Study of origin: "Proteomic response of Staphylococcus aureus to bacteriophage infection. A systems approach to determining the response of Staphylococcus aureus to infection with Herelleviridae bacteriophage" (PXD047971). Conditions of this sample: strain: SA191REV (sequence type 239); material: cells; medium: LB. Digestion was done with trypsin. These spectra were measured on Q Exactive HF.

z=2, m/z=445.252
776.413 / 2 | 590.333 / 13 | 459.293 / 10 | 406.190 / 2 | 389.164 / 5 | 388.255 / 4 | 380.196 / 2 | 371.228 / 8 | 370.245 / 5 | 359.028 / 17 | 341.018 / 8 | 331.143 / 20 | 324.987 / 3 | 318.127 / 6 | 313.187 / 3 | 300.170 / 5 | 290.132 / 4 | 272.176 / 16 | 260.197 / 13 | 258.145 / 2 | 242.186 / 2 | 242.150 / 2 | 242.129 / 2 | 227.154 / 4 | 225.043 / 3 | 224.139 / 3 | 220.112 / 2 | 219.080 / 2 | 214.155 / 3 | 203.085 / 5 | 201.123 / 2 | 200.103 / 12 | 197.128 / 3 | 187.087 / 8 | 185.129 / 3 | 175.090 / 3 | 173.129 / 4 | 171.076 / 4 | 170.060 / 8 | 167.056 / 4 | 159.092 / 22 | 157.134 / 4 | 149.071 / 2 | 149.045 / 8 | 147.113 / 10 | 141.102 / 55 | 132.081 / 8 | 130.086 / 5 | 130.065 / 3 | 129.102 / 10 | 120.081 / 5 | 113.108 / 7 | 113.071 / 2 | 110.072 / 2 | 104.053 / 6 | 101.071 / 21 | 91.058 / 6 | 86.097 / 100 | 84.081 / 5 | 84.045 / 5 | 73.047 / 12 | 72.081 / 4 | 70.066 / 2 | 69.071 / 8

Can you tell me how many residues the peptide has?
Number of residues: 7.

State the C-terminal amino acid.
K, that is, lysine.

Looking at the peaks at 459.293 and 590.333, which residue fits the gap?
Between the peaks lies a gap of 131.040, matching methionine (M), for which the residue mass is 131.040.

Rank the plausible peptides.
IWMAQLK, 99%

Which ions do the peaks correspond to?
84.045 [imm. Q-NH3], 84.081 [imm. K-NH3], 86.097 [imm. L/I], 101.071 [imm. Q], 104.053 [imm. M], 129.102 [y1-H2O], 130.086 [y1-NH3], 147.113 [y1], 159.092 [imm. W], 175.090 [internal MA-CO], 200.103 [internal AQ], 203.085 [internal MA], 214.155 [internal QL-CO], 242.150 [internal QL], 242.186 [y2-H2O], 260.197 [y2], 272.176 [a2], 290.132 [internal WM-CO], 300.170 [b2], 313.187 [internal AQL], 318.127 [internal WM], 331.143 [internal MAQ], 370.245 [y3-H2O], 371.228 [y3-NH3], 380.196 [y6-NH3++], 388.255 [y3], 389.164 [internal WMA], 459.293 [y4], 590.333 [y5], 776.413 [y6]

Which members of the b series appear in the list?
b2.

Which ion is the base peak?
What appears at m/z 86.097 is imm. L/I, namely the immonium ion of leucine or isoleucine.

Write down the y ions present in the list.
y1, y2, y3, y4, y5 and y6.

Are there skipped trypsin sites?
Missed sites: 0.